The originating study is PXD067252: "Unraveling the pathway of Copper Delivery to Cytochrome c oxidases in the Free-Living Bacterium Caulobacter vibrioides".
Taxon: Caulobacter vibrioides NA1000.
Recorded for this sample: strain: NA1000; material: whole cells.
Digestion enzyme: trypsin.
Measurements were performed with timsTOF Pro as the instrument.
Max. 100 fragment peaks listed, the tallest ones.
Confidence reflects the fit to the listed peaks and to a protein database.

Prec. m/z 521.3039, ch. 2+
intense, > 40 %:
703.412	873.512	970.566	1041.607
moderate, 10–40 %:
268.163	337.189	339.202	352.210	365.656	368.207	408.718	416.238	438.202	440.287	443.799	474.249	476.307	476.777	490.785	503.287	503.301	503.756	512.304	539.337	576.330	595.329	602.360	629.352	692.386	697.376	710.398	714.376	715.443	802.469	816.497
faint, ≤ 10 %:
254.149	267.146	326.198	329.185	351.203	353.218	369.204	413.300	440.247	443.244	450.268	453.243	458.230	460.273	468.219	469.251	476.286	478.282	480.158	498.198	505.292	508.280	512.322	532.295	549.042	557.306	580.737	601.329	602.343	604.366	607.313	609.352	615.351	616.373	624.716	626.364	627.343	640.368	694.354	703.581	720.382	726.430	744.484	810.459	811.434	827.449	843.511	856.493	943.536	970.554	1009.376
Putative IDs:
* APGLTVTGGLR 0.99
Modified residues: none | Elemental formula: C45H80N14O14 | Theoretical neutral mass: 1040.5978 Da | Intensity explained: 41% | Bond coverage: 8 of 10 | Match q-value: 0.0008 | Organism: Caulobacter vibrioides
Ions assigned:
* 268.163 = internal PGL
* 339.202 = b4
* 352.210 = y7²⁺
* 440.247 = b5
* 476.777 = y10-H2O²⁺
* 503.287 = y5
* 512.304 = parent-H2O²⁺
* 602.360 = y6
* 640.368 = b7
* 697.376 = b8
* 703.412 = y7
* 816.497 = y8
* 856.493 = y9-NH3
* 873.512 = y9
* 970.566 = y10
* 1041.607 = parent